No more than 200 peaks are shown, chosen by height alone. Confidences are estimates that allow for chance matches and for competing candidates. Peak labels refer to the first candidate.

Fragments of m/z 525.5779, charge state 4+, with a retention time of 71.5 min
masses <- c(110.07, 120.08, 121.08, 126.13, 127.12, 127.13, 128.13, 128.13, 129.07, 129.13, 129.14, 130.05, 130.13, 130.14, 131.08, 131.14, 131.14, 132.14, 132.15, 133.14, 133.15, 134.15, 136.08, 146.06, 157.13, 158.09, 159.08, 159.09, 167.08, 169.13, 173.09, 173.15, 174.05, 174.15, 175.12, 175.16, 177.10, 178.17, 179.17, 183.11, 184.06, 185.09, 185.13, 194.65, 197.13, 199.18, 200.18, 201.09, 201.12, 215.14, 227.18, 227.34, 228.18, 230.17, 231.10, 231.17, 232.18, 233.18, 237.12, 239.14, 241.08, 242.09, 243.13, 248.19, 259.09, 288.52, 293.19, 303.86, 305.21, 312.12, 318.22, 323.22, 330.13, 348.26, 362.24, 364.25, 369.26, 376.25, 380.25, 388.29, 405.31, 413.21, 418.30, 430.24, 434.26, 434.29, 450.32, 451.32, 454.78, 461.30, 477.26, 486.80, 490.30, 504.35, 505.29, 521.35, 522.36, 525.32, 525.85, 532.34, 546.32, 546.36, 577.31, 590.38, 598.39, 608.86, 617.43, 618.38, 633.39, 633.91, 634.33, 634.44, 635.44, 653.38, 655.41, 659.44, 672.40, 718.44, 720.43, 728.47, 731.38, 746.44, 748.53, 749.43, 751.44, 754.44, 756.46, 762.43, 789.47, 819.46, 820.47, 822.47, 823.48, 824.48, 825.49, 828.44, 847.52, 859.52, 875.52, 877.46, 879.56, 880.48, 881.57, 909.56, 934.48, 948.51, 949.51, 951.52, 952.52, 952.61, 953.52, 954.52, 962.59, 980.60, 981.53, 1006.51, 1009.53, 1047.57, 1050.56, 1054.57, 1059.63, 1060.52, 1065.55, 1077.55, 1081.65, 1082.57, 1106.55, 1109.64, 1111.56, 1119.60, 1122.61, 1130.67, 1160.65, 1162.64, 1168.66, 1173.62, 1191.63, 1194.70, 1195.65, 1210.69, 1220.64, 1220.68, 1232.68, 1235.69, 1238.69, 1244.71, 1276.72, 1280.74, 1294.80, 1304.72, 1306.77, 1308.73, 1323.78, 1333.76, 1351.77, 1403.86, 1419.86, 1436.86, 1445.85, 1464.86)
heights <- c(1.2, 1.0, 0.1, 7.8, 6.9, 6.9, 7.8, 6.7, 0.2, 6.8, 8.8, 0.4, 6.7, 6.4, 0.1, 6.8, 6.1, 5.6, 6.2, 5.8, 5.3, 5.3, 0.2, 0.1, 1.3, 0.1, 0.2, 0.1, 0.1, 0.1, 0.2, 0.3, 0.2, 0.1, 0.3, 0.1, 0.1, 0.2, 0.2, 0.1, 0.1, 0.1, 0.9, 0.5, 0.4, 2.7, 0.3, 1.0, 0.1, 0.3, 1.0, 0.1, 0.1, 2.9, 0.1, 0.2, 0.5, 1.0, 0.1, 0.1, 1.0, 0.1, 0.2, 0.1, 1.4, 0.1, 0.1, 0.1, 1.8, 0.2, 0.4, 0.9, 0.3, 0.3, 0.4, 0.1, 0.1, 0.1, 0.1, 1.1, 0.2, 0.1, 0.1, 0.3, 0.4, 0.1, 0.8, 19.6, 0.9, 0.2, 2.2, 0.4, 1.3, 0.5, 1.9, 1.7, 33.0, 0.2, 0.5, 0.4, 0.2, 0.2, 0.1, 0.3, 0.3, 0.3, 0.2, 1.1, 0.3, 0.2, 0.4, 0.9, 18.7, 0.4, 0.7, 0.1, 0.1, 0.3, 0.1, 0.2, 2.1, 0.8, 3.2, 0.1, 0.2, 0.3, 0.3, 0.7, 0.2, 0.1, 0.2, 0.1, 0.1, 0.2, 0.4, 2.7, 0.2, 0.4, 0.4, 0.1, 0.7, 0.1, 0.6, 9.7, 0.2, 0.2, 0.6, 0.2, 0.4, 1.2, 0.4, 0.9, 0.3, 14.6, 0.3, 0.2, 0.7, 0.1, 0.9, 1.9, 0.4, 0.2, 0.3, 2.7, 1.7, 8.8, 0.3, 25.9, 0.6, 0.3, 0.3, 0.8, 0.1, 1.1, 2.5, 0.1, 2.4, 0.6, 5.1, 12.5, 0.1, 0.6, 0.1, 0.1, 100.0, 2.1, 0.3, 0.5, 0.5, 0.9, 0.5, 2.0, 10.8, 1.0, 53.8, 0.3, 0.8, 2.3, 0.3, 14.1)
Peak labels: 451.32 = y1 +K[+304.2071]; 522.36 = y2 +A; 635.44 = y3 +I; 318.22 = y3^2+; 748.53 = y4 +I; 362.24 = b1 +[+304.2071]-G; 477.26 = b2 +D; 909.56 = b3 +K[+304.2071]; 980.60 = b4 +A; 1109.64 = b5 +E; 1238.69 = b6 +E; 1351.77 = b7 +I; 1464.86 = b8 +I; 789.47 = b9^2+ +I; 434.29 = y1-NH3; 504.35 = y2-H2O; 617.43 = y3-H2O; 962.59 = b4-H2O; 546.32 = b5-H2O^2+; 1220.68 = b6-H2O; 1333.76 = b7-H2O; 881.57 = a3; 952.61 = a4; 1081.65 = a5; 1210.69 = a6; 1323.78 = a7; 1436.86 = a8; 157.13 = int(IA-CO); 173.09 = int(AE-CO); 185.13 = int(IA); 199.18 = int(II-CO); 201.09 = int(AE); 215.14 = int(EI-CO); 227.18 = int(II); 231.10 = int(EE-CO); 241.08 = int(EE-H2O); 243.13 = int(EI); 259.09 = int(EE); 312.12 = int(AEE-H2O); 330.13 = int(AEE); 633.39 = int(K[+304.2071]AE); 762.43 = int(K[+304.2071]AEE); 305.21 = cleaved tag; 126.13 = tag reporter; 127.12 = tag reporter; 127.13 = tag reporter; 128.13 = tag reporter; 128.13 = tag reporter; 129.13 = tag reporter; 129.14 = tag reporter; 130.13 = tag reporter; 130.14 = tag reporter; 131.14 = tag reporter; 131.14 = tag reporter; 132.14 = tag reporter; 132.15 = tag reporter; 133.14 = tag reporter; 133.15 = tag reporter; 134.15 = tag reporter; 200.18 = int(II-CO) iso1; 228.18 = int(II) iso1; 242.09 = int(EE-H2O) iso1
Peptide: [+304.2071]-GDK[+304.2071]AEEIIIAK[+304.2071] - secure, 99%
Mods: a TMTpro tag on the N-terminus, a TMTpro tag on K3 and a TMTpro tag on K11
Monoisotopic mass: 2098.2819 Da
Mass error: +0.3 ppm
Bond coverage: 10 of 10
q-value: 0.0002
Observed mass: 2098.282 Da
Order not fixed by the main ion series: none
Another precursor seems to contribute: [+304.2071]-EALQPPGFPSAR, charge 3, m/z 525.29; its peaks: 175.12 = y1; 430.24 = y4; 505.29 = b2; 577.31 = y5; 618.38 = b3; 634.33 = y6; 731.38 = y7; 746.44 = b4; 828.44 = y8

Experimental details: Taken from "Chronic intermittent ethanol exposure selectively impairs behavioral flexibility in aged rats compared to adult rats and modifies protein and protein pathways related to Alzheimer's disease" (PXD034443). Sample: Rattus norvegicus. Sample conditions: material: hippocampus; time: young adult (8 weeks old at start); tmt mix: ethanol gavage and water gavage rats; fraction: 2. The protease here was trypsin. The instrument was Q Exactive HF.